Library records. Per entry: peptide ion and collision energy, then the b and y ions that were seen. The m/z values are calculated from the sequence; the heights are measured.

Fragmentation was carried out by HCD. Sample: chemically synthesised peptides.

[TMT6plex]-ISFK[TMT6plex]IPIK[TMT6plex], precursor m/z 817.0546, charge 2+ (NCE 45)
586.4125 ... 100 y3
934.6126 ... 78 b4
376.2757 ... 70 y1
430.2863 ... 47 b2
343.2543 ... 43 b1
577.3547 ... 31 b3
467.8099 ... 16 b4²⁺
1047.6967 ... 16 b5
699.4966 ... 14 y4
489.3598 ... 12 y2
524.3520 ... 7 b5²⁺
1290.8550 ... 3 y7
645.9311 ... 2 y7²⁺
1056.7545 ... 2 y5
1257.8335 ... 2 b7
528.8809 ... 1 y5²⁺
1203.8229 ... 1 y6

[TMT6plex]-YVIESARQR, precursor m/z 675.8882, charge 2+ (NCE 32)
175.1190 ... 100 y1
393.2336 ... 67 b1
492.3019 ... 67 b2
734.4286 ... 60 b4
617.3478 ... 53 y5
958.5428 ... 53 y8
524.8030 ... 40 b7²⁺
605.3860 ... 33 b3
746.3904 ... 33 y6
859.4744 ... 33 y7
1048.5989 ... 33 b7
588.8323 ... 27 b8²⁺
303.1775 ... 13 y2
821.4606 ... 13 b5
530.3157 ... 7 y4

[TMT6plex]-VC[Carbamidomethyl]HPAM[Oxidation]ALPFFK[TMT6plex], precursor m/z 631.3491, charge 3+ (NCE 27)
506.7489 ... 100 b7²⁺
767.4653 ... 95 y4
563.2910 ... 84 b8²⁺
384.2363 ... 26 y4²⁺
471.2304 ... 25 b6²⁺
626.3282 ... 17 b3
397.7127 ... 12 b5²⁺
523.3442 ... 11 y2
670.4125 ... 6 y3
1125.5746 ... 6 b8
376.2757 ... 5 y1
633.8596 ... 4 y9²⁺
440.7783 ... 3 y5²⁺
880.5494 ... 3 y5
313.6677 ... 2 b3²⁺
362.1941 ... 2 b4²⁺
794.4181 ... 2 b5
951.5865 ... 2 y6
1098.6219 ... 2 y7
611.8173 ... 1 b9²⁺
685.3516 ... 1 b10²⁺
1012.4906 ... 1 b7

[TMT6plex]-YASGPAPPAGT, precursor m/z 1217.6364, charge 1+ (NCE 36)
442.2296 ... 100 y5
608.3242 ... 83 b4
776.4140 ... 56 b6
393.2336 ... 42 b1
551.3027 ... 42 b3
464.2707 ... 39 b2
345.1768 ... 27 y4
705.3769 ... 25 b5
873.4668 ... 5 b7
1041.5566 ... 2 b9
248.1241 ... 1 y3

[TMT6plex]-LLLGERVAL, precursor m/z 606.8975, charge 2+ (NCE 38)
343.2543 ... 100 b1
456.2974 ... 82 b6²⁺
870.5407 ... 80 y8
569.4224 ... 70 b3
757.4567 ... 55 y7
644.3726 ... 44 y6
626.4438 ... 38 b4
755.4865 ... 36 b5
458.3085 ... 35 y4
541.3502 ... 35 b8²⁺
203.1390 ... 32 y2
505.8316 ... 19 b7²⁺
132.1019 ... 17 y1
302.2074 ... 4 y3
587.3511 ... 4 y5

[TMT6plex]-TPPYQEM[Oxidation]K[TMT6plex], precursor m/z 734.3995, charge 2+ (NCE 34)
331.2179 ... 100 b1
569.2942 ... 83 y7²⁺
1137.5812 ... 22 y7
376.2757 ... 8 y1
520.7678 ... 5 y6²⁺
523.3112 ... 4 y2
652.3537 ... 3 y3
688.3867 ... 3 b4
945.4879 ... 3 b6
1040.5284 ... 3 y6
780.4123 ... 2 y4
816.4453 ... 2 b5

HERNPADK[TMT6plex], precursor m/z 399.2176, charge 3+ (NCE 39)
376.2757 ... 100 y1
491.3027 ... 80 y2
529.7932 ... 72 y7²⁺
269.1300 ... 59 b4²⁺
537.2528 ... 57 b4
317.6564 ... 37 b5²⁺
562.3398 ... 33 y3
659.3926 ... 28 y4
465.2719 ... 25 y6²⁺
212.1086 ... 24 b3²⁺
267.1088 ... 19 b2
330.1999 ... 13 y4²⁺
353.1750 ... 13 b6²⁺
423.2099 ... 9 b3
820.3696 ... 9 b7
410.6884 ... 8 b7²⁺

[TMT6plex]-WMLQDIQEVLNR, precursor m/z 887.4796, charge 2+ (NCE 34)
416.2495 ... 100 b1
871.4996 ... 96 y7
903.4596 ... 93 b5
547.2900 ... 69 b2
175.1190 ... 56 y1
501.3144 ... 48 y4
660.3741 ... 42 b3
1358.7097 ... 28 y11
788.4327 ... 26 b4
1227.6692 ... 24 y10
1016.5436 ... 22 b6
1114.5851 ... 20 y9
986.5266 ... 19 y8
402.2459 ... 18 y3
1273.6448 ... 16 b8
289.1619 ... 14 y2
758.4155 ... 14 y6
630.3569 ... 10 y5
1144.6022 ... 9 b7
1372.7133 ... 8 b9
1485.7974 ... 3 b10
1599.8402 ... 3 b11

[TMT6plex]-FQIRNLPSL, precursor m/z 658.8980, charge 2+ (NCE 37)
316.1867 ... 100 y3
444.7663 ... 60 b5²⁺
387.7448 ... 48 b4²⁺
505.2972 ... 47 b2
377.2386 ... 32 b1
501.3083 ... 30 b6²⁺
219.1339 ... 22 y2
593.3507 ... 22 b8²⁺
618.3813 ... 21 b3
549.8347 ... 16 b7²⁺
940.5574 ... 15 y8
429.2708 ... 7 y4
699.4148 ... 7 y6
812.4988 ... 7 y7
1001.6094 ... 7 b6
888.5253 ... 5 b5
132.1019 ... 4 y1
774.4824 ... 4 b4
470.7823 ... 3 y8²⁺